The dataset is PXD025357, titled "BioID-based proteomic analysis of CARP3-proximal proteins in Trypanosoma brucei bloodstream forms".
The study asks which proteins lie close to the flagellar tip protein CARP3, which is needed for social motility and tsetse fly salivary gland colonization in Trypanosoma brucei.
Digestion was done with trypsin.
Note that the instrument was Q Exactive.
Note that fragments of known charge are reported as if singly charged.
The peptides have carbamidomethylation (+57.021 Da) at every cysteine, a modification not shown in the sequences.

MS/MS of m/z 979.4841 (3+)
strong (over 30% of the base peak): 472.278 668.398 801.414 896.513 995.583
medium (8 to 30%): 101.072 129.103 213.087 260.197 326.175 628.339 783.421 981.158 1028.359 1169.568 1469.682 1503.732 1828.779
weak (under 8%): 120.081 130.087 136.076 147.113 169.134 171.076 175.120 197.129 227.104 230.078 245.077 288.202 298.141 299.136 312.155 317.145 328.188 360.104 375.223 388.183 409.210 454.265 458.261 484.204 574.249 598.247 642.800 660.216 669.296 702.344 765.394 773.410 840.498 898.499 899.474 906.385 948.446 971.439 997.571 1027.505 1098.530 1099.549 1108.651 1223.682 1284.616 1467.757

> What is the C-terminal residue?
Lysine [K].

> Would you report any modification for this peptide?
Nope.

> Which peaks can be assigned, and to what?
mz,ion
147.113,y1
260.197,y2
375.223,y3
472.278,y4
668.398,y6
783.421,y7
896.513,y8
995.583,y9
1108.651,y10
1223.682,y11
1467.757,y13
317.145,b3
388.183,b4
574.249,b6
702.344,b7
801.414,b8
1027.505,b10
1098.530,b11
1169.568,b12
1284.616,b13
642.800,b13 2+
1469.682,b15
1828.779,b18
971.439,b19 2+
129.103,y1-H2O
130.087,y1-NH3
454.265,y4-H2O
171.076,b2-H2O
299.136,b3-H2O
906.385,b18-NH3 2+
773.410,a8
169.134,internal VP-CO
197.129,internal VP
213.087,internal DP
227.104,internal PE
230.078,internal DN
245.077,internal DE
298.141,internal PEA
312.155,internal DPV
328.188,internal DIV
360.104,internal DED
409.210,internal DPVP
484.204,internal PEAAD
598.247,internal PEAADN
101.072,immonium Q

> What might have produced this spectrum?
STQAGEKVPEAADNADEDIVIDPVPDLK
ID confidence: 99%

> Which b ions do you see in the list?
b3, b4, b6, b7, b8, b10, b11, b12, b13, b15, b18 and b19.